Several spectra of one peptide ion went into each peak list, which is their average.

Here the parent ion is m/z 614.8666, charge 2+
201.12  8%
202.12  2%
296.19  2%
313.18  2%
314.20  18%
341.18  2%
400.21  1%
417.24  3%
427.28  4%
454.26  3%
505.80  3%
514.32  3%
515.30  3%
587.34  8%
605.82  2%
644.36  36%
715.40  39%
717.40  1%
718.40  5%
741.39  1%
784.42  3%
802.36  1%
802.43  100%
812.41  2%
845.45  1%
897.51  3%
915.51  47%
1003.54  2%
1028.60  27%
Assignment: SILLSAGGILER 0.99
Mods: none; Chemical formula: C54H97N15O17; Calculated mass: 1227.7187 Da; Matched intensity: 92%; Residues the ladder does not order: S1-I2, G8-I9, L10-R12
Fragment assignments: 201.12 b2, 296.19 b3-H2O, 314.20 b3, 400.21 y3-NH3, 417.24 y3, 427.28 b4, 505.80 y10-H2O^2, 514.32 b5, 587.34 y5, 644.36 y6, 715.40 y7, 784.42 y8-H2O, 802.43 y8, 897.51 y9-H2O, 915.51 y9, 1028.60 y10

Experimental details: Organism(s): Zea mays. For these spectra the fragmentation method was CID.